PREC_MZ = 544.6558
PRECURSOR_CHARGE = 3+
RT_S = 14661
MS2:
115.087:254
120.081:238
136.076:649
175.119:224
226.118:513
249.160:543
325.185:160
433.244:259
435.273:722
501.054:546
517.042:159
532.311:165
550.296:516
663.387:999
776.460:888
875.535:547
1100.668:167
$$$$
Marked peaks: 175.119 is y1, 435.273 is y3, 550.296 is y4, 663.387 is y5, 776.460 is y6, 875.535 is y7, 1100.668 is y9, 433.244 is b4, 532.311 is b5, 249.160 is a2, 226.118 is int. PQ, 325.185 is int. VPQ, 120.081 is immonium F, 136.076 is immonium Y
Peptide candidates:
- YLVGVPQVLLDFIR - 99%
Chemical formula: C79H126N18O19 | Error: +0.6 ppm | Share of listed intensity explained: 87% | Backbone bonds with an ion: 8 of 13 | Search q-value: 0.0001 | Measured neutral mass: 1630.946 Da

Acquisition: The digesting enzyme was trypsin. Spectra from Q Exactive.